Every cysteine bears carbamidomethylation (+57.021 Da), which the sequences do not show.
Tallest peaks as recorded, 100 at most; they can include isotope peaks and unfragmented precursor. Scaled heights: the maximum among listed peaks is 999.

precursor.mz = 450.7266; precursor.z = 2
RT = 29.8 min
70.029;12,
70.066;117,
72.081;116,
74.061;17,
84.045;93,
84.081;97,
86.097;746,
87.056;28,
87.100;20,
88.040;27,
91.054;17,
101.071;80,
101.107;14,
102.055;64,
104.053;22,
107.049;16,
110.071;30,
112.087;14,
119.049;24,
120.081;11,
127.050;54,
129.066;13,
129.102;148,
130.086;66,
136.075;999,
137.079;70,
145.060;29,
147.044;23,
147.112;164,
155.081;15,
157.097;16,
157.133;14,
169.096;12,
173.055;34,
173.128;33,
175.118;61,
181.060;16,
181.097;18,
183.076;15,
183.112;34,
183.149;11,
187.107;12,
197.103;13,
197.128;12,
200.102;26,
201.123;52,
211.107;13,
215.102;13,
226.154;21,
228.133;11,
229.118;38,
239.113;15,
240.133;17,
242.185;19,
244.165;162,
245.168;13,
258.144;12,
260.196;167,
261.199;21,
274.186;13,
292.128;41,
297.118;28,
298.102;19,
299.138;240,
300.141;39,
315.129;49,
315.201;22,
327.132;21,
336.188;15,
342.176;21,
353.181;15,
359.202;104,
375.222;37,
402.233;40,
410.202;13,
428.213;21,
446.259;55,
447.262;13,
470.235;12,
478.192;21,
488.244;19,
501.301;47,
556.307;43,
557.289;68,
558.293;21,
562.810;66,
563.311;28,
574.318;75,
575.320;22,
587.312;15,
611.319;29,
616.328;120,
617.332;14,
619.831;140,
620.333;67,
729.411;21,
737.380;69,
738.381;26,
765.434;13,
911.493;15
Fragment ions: 84.045 Imm-Q-NH3, 84.081 Imm-K-NH3, 86.097 Imm-L/I, 87.100 Imm-L/I M+1, 88.040 Imm-D, 101.071 Imm-Q, 101.107 Imm-K, 129.102 y1-H2O, 130.086 y1-NH3, 136.075 Imm-Y, 137.079 Imm-Y M+1, 147.112 y1, 200.102 int QA, 201.123 int DL-CO, 229.118 int DL, 242.185 y2-H2O, 260.196 y2, 261.199 y2 M+1, 292.128 int YQ, 299.138 a2, 300.141 a2 M+1, 315.129 int QAD, 327.132 b2, 375.222 y3, 428.213 int QADL, 446.259 y4, 447.262 y4 M+1, 478.192 int YQAD, 556.307 y5-H2O, 557.289 y5-NH3, 558.293 y5-NH3 M+1, 574.318 y5, 575.320 y5 M+1, 737.380 y6, 738.381 y6 M+1
Sequence: YYQADLK
Match probability: 0.99
PTMs: none | Molecular formula: C42H61N9O13 | Calculated monoisotopic mass: 899.4389 Da | Matched intensity: 64% | Bond coverage: 6 of 6 | Protein's organism: Sparus aurata
Likely interfering peptide: LNGRPINVEPSR (3+, m/z 451.25): 175.118 y1, 228.133 b2, 359.202 y3, 488.244 y4, 587.312 y5, 765.434 b7, 911.493 y8

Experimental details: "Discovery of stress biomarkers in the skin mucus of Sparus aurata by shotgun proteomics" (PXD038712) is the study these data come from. organism=Sparus aurata. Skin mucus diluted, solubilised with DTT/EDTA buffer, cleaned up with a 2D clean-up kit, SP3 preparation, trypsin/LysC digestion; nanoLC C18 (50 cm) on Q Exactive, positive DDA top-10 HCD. Experimental condition: material: skin mucus; treatment: hypoxia. The sample was digested using trypsin. The spectra were recorded on Q Exactive.